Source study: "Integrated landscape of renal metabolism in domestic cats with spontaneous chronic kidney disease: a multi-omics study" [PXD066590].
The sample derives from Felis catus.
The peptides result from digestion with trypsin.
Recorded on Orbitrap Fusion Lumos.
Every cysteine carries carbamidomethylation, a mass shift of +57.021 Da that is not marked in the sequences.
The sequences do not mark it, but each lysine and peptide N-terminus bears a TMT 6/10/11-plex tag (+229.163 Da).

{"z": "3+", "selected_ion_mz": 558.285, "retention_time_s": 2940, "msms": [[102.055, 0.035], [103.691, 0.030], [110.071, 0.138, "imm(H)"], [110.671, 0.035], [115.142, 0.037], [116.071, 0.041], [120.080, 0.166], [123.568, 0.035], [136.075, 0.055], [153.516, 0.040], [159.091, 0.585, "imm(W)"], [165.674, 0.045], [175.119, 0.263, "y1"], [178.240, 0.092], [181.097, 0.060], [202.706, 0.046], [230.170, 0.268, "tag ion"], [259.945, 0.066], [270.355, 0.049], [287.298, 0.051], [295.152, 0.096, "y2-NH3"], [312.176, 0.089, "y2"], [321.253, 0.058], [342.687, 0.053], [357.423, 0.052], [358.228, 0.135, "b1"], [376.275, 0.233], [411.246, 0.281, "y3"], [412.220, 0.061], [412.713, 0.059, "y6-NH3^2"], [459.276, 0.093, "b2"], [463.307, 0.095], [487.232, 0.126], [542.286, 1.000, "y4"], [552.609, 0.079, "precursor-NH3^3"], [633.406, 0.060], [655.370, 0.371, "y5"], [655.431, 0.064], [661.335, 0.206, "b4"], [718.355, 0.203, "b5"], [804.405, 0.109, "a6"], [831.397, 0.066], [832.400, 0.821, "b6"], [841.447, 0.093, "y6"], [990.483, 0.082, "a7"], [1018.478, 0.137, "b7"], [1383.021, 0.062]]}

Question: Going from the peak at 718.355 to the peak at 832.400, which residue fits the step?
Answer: For a gap of 114.045, the match is asparagine (N), with residue mass 114.043.

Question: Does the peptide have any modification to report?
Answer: No modifications to list.

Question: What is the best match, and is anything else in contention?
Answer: {"QTSDGNWLMVHR": "very high, 99%"}

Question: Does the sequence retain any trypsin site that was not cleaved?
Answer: Count: 0.

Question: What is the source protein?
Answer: C2 domain-containing protein (CPNE3, A0ABI7XRD3), residues 168 to 179.